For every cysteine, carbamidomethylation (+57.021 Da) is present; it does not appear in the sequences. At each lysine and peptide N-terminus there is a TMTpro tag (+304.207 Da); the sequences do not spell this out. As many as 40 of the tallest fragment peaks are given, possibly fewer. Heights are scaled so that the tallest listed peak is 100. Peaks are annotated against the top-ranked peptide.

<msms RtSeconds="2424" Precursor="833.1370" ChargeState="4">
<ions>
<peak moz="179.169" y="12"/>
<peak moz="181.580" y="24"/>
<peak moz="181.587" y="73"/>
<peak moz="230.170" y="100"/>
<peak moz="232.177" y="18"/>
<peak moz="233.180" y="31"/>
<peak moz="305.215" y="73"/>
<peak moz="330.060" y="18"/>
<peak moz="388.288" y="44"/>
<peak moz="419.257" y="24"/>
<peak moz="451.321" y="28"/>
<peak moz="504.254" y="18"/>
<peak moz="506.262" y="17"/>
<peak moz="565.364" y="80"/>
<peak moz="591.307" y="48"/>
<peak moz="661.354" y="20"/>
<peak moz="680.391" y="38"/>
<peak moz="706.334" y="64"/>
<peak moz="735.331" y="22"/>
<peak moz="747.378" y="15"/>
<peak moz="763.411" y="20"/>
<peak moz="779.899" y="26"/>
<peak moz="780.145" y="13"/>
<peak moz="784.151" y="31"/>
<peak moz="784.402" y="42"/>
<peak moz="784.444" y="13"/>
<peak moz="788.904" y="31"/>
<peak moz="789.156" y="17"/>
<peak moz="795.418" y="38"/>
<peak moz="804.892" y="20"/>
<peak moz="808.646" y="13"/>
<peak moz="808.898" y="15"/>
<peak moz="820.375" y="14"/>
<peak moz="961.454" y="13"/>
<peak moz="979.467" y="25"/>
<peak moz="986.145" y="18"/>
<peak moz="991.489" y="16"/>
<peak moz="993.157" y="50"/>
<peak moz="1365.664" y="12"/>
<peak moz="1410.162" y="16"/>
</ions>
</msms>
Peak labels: {"intact tag": 305.215, "b1": 419.257, "y1": 451.321, "y2": 565.364, "b3": 591.307, "b7-H3PO4++": 661.354, "y3": 680.391, "b4": 706.334, "b9-H3PO4++": 747.378, "y8-H3PO4++": 763.411, "y4": 795.418, "b10-H3PO4++": 804.892, "prec-H3PO4++++": 808.646, "prec-H3PO4++++ M+1": 808.898, "b5": 820.375, "y6-H3PO4": 979.467}
Possible peptides: {"NGDDNKS[Phospho]GDDNKS[Phospho]DDDNK": "99%"}
Monoisotopic mass: 3328.5240 Da
Bond coverage: 8 of 17
Protein's organism: Plasmodium falciparum
Observed mass: 3328.519 Da
Stretches of unproven order: G2-D3, K6-D14

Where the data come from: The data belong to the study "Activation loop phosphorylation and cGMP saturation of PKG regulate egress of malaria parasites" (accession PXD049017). Sample from Plasmodium falciparum 3D7. Conditions of this sample: strain: 3D7; material: schizonts; treatment: compound 2 for 2 h then washout for 15 min; extract: phosphopeptides (SMOAC TiO2 and Fe-NTA), high pH reversed-phase fraction; tmt mix: PKG-GFP control, pkg T695A and pkg T695E lines (rapamycin treated), 3 biological x 2 technical replicates; fraction: 4. Proteins were cut into peptides with trypsin. Peptides were fragmented with HCD and the spectra were recorded on Orbitrap Eclipse.